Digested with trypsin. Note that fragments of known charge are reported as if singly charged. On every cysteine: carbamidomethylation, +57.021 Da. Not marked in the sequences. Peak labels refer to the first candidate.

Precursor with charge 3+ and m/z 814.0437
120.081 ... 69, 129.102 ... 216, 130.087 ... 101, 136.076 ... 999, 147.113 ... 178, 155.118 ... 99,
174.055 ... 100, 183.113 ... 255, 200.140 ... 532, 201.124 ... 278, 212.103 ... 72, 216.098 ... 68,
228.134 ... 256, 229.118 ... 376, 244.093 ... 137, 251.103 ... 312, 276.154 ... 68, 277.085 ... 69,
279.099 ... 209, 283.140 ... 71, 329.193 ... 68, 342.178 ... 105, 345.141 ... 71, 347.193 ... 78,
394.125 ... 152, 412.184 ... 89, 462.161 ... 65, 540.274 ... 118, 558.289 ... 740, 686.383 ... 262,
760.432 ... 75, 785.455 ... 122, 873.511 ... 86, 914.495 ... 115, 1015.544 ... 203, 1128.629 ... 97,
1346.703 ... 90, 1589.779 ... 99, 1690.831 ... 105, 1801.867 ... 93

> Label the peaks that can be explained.
y1 +K = 147.113, y2 +E = 276.154, y3 +A = 347.193, y5 +PN = 558.289, y6 +K = 686.383, y7 +V = 785.455, y8 +E = 914.495, y9 +T = 1015.544, y10 +L = 1128.629, y11 +W[+31.9898] = 1346.703, y13 +NE = 1589.779, y14 +T = 1690.831, b2 +ID = 229.118, y1-H2O = 129.102, y1-NH3 = 130.087, y5-H2O = 540.274, y15-NH3 = 1801.867, a2 = 201.124, int PN = 212.103, int TN = 216.098, int DQ = 244.093, int DY-CO = 251.103, int DY = 279.099, int PNA = 283.140, int DQT = 345.141, int DYD = 394.125, int PNAE = 412.184, int NEW[+31.9898] = 462.161, imm(Y) = 136.076

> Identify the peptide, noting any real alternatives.
IDYDDQTNEW[+31.9898]LTEVKPNAEK
Est. probability: 0.90
Next best: none

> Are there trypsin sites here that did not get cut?
Count: 0.